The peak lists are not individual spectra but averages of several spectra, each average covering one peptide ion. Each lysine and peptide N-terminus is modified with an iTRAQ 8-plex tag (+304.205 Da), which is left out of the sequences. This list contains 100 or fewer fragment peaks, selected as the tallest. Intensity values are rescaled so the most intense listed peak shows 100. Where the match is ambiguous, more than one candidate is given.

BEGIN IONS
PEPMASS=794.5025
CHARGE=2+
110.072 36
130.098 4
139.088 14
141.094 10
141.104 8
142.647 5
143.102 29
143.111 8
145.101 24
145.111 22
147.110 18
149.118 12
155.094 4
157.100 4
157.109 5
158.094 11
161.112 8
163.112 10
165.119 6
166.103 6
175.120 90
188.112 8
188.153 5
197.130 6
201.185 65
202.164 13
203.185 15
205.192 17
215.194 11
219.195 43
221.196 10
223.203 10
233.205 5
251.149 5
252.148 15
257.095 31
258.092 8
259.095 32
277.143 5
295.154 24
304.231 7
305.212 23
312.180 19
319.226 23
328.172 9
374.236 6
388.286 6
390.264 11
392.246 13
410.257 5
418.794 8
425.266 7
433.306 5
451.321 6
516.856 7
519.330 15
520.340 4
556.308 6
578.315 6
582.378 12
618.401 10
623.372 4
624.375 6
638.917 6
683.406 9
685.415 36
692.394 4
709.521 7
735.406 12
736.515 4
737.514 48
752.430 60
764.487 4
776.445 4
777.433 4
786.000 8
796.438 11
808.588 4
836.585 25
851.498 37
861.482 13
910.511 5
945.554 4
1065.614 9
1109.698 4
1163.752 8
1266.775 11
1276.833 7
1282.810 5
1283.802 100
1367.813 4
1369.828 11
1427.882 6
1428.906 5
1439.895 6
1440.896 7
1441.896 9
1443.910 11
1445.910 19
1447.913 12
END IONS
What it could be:
1) KVPVMIHR | very strong, 99%
Modified residues: only the fixed ones | Calculated monoisotopic mass: 1586.9904 Da | Intensity explained: 33% | Protein match: Threonine--tRNA ligase (thrS, P0A8M3) | Residues: 505-512 | Protein's organism: Escherichia coli | Residues whose order the peaks leave open: P3-V4
Annotation:
- imm H, 110.072
- y1-H2O, 157.109
- y1-NH3, 158.094
- y1, 175.120
- y2-NH3, 295.154
- whole tag, 305.212
- y2, 312.180
- internal PVM, 328.172
- y3, 425.266
- b4²⁺, 516.856
- y4, 556.308
- internal PVMIH, 578.315
- b5²⁺, 582.378
- b6²⁺, 638.917
- a1, 709.521
- y6-NH3, 735.406
- b1, 737.514
- y6, 752.430
- prec-NH3²⁺, 786.000
- a2, 808.588
- b2, 836.585
- y7, 851.498
- b5, 1163.752
- b6, 1276.833

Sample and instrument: Species sampled: Escherichia coli. MS2 fragmentation method: HCD.